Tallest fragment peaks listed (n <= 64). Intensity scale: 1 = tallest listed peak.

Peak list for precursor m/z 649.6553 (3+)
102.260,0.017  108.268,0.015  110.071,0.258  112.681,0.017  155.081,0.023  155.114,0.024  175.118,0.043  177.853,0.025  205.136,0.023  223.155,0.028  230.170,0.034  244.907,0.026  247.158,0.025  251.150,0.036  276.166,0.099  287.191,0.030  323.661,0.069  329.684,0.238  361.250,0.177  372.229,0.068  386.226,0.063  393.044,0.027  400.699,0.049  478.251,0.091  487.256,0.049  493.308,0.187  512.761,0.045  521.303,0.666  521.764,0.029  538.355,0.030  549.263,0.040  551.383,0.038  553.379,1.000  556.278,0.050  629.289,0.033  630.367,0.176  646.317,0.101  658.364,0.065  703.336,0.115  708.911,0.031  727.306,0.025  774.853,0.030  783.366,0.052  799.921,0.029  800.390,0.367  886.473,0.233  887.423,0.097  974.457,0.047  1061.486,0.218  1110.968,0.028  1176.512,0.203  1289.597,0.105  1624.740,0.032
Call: (tmt)-GPHHLDSSSPGPGSETR
Confidence: confident, 99%
Calculated monoisotopic mass: 1945.9445 Da
Share of listed intensity explained: 68%
Backbone bonds with an ion: 13 of 16
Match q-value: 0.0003
Neutral mass: 1945.944 Da
Fragment matches: 521.303 [b3], 800.390 [y8], 110.071 [H immonium], 329.684 [b4^2], 886.473 [b6], 1061.486 [y11], 1176.512 [y12], 493.308 [a3], 630.367 [a4], 703.336 [y7], 1289.597 [y13], 646.317 [y6], 276.166 [y2], 887.423 [y9], 478.251 [b7-H2O^2], 323.661 [y6^2], 658.364 [b4], 386.226 [b5^2], 783.366 [y8-NH3], 487.256 [b7^2], 400.699 [y8^2], 974.457 [y10], 175.118 [y1], 549.263 [y5], 251.150 [internal HL], 230.170 [whole tag], 629.289 [y6-NH3], 287.191 [b1], 521.764 [b8-H2O^2], 223.155 [internal HL-CO], 155.081 [internal PG]

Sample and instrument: Material from Canis lupus familiaris was analysed. Experimental condition: strain: MDCK-II. The peptides come from proteins digested with trypsin. Instrument = Orbitrap Fusion Lumos.